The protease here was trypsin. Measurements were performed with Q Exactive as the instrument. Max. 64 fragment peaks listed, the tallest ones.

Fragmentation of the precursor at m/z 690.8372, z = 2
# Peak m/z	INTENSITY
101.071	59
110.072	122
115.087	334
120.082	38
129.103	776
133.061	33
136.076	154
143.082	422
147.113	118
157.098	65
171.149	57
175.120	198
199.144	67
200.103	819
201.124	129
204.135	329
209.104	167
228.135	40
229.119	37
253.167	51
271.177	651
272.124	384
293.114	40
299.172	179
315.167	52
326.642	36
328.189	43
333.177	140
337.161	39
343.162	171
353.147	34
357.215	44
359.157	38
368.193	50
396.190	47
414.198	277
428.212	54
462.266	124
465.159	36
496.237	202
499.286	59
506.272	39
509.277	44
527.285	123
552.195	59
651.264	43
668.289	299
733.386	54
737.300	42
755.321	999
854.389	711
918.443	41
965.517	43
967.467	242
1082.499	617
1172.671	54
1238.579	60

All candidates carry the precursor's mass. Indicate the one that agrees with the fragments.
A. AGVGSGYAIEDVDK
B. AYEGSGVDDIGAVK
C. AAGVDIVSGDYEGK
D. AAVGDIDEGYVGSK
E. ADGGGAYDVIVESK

C, AAGVDIVSGDYEGK. Tally of matched b and y ions: 2 for A, 1 for B, 15 for C, 9 for D and 1 for E.

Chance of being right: 99%
Ion assignments: 755.32 = y7, 200.10 = b3, 129.10 = y1-H2O, 854.39 = y8, 271.18 = a4, 1082.50 = y10, 143.08 = b2, 272.12 = internal GVD, 115.09 = a2, 204.14 = y2, 668.29 = y6, 414.20 = b5, 967.47 = y9, 496.24 = y4, 299.17 = b4, 343.16 = internal AGVD, 136.08 = imm. Y, 333.18 = y3, 201.12 = internal DI-CO, 527.29 = b6, 147.11 = y1, 157.10 = internal GV, 1238.58 = y12, 499.29 = a6, 315.17 = y3-H2O, 396.19 = b5-H2O, 357.22 = internal IVSG, 509.28 = b6-H2O, 328.19 = internal VDI, 651.26 = y6-NH3, 293.11 = internal YE, 228.14 = internal AGV, 359.16 = internal VSGD, 229.12 = internal DI, 465.16 = internal GDYE